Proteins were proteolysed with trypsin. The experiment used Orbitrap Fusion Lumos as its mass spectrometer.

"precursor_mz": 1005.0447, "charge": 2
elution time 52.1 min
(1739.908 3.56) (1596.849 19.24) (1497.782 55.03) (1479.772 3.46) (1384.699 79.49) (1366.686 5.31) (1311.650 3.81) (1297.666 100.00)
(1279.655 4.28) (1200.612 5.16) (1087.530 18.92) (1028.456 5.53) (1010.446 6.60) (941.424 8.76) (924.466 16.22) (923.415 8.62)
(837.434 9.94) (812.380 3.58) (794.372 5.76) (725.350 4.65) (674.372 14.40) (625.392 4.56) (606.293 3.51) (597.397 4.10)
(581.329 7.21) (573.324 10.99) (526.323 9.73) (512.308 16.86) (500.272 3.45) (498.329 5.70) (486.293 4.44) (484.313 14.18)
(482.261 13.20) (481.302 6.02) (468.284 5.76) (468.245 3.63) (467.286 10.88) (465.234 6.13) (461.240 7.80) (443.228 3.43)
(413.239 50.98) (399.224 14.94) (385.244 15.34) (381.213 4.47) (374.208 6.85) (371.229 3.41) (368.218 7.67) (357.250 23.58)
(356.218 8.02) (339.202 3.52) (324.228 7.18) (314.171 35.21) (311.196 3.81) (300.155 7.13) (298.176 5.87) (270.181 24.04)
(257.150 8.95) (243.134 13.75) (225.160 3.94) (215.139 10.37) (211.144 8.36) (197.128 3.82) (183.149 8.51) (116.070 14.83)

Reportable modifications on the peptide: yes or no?
Yes. Modification list: methylation on E4.

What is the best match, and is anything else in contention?
VGIE(me)VLSPIYSYTSEPIK (90%)

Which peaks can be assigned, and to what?
internal-PI-CO (183.15); internal-PI (211.14); internal-E(me)V-CO (215.14); internal-E(me)V (243.13); internal-IE(me) (257.15); b3 (270.18); internal-LSP (298.18); internal-GIE(me) (314.17); internal-IE(me)V (356.22); y3 (357.25); internal-PIY (374.21); a4 (385.24); b4 (413.24); internal-SPIY (461.24); y4-H2O (468.28); a5 (484.31); y4 (486.29); b5 (512.31); y5 (573.32); a6 (597.40); b6 (625.39); y6 (674.37); internal-PIYSYT (725.35); y7 (837.43); y8 (924.47); y9 (1087.53); y10 (1200.61); y11-H2O (1279.66); y11 (1297.67); y12-H2O (1366.69); y12 (1384.70); y13-H2O (1479.77); y13 (1497.78); y14 (1596.85); y15 (1739.91)

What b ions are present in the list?
b3, b4, b5 and b6.